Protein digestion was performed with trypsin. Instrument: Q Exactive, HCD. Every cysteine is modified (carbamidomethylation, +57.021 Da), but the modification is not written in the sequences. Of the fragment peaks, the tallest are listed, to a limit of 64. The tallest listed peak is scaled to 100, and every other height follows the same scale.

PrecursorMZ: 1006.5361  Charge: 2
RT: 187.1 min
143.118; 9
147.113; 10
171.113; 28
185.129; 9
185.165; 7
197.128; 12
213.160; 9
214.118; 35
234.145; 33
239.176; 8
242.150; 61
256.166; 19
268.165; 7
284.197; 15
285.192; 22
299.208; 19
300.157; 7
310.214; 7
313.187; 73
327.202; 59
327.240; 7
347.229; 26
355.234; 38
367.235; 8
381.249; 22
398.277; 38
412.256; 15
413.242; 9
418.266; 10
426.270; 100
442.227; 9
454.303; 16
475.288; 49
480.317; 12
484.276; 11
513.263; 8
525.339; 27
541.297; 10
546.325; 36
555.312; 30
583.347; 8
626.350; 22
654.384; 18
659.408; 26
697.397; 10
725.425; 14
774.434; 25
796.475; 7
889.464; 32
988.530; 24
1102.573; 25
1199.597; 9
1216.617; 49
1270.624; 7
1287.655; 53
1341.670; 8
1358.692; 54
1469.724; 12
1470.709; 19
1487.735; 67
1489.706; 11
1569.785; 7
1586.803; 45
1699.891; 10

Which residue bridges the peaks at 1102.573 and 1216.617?
The two peaks differ by 114.044; this matches asparagine (N), residue mass 114.043.

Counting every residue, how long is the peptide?
The peptide is 21 residues long.

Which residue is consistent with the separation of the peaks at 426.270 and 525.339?
gap=99.069; residue=valine (V); residue mass=99.068

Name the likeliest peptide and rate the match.
VAAALVEAANNVDDLAGALSK
Probability: 99%

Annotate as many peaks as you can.
a2 143.12
y1 147.11
b2 171.11
int AL 185.13
int LV-CO 185.17
int LV 213.16
int NV 214.12
y2 234.15
b3 242.15
int AAL 256.17
int ALV 284.20
a4 285.19
int VEA 300.16
b4 313.19
int AAAL 327.20
y3 347.23
int AALV 355.23
a5 398.28
int ALVE 413.24
y4 418.27
b5 426.27
y5 475.29
b6 525.34
y6 546.33
b7 654.38
y7 659.41
b8 725.43
y8 774.43
y9 889.46
y10 988.53
y11 1102.57
y12-NH3 1199.60
y12 1216.62
y13-NH3 1270.62
y13 1287.66
y14-NH3 1341.67
y14 1358.69
y15-H2O 1469.72
y15-NH3 1470.71
y15 1487.74
y16-NH3 1569.79
y16 1586.80
y17 1699.89

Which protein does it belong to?
Putative hemoglobin alpha (B5G3P8), residues 63 to 83; it is shared, with other genes numbering 1.

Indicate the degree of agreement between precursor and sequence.
Referenced to the computed m/z of 1006.5366, the error is -0.5 ppm.

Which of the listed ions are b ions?
b2, b3, b4, b5, b6, b7 and b8.

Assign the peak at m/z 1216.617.
For m/z 1216.617, the assignment is y12: the last 12 residues (NNVDDLAGALSK), charge 1+.